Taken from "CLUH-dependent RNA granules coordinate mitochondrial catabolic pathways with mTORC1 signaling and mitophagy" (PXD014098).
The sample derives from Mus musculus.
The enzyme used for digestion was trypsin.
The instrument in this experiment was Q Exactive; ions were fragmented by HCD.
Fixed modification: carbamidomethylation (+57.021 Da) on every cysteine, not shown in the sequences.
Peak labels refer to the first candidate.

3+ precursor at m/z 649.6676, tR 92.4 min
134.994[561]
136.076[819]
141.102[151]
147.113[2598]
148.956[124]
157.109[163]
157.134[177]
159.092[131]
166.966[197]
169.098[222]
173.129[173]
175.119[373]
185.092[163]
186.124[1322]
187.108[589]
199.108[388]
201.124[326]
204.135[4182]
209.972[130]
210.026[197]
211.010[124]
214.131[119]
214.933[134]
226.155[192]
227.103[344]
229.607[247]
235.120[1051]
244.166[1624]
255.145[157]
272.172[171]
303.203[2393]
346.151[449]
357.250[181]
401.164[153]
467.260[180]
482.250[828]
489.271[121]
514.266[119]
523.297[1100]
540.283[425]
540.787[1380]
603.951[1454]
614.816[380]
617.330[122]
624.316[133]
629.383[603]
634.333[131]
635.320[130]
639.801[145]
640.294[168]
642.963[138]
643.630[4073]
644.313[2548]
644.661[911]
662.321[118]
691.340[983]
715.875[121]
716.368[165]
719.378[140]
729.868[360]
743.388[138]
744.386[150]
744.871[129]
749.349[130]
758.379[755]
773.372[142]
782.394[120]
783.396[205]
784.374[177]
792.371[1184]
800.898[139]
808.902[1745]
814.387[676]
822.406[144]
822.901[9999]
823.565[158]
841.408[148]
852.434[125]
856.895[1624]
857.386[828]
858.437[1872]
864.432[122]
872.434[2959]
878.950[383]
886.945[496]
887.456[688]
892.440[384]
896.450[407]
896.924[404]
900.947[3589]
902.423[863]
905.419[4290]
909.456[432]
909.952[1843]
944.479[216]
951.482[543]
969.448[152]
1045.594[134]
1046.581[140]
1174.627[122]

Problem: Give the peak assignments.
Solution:
y1+ +K: 147.113
y2+ +G: 204.135
y3+ +V: 303.203
y5+ +GE: 489.271
y7+ +VM: 719.378
y10+ +GLR: 1045.594
y10++: 523.297
y11+ +E: 1174.627
b2+ +RG: 214.131
b5+ +GPN: 482.250
b7+ +YQ: 773.372
b8+ +E: 902.423
b11++ +GLR: 614.816
b13++ +VM: 729.868
b14++ +G: 758.379
b15++ +E: 822.901
b16++ +V: 872.434
b17++ +G: 900.947
y2-H2O+: 186.124
y2-NH3+: 187.108
y17-H2O++: 886.945
b15-NH3++: 814.387
b17-NH3++: 892.440
Y immonium: 136.076

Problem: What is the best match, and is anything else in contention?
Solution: RGGPNYQEGLRVMGEVGK (99%)

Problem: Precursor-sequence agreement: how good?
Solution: The computed m/z is 649.6670; the error is therefore +0.9 ppm.

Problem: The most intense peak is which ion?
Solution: What appears at m/z 822.901 is b15++, namely the first 15 residues (RGGPNYQEGLRVMGE), charge 2+.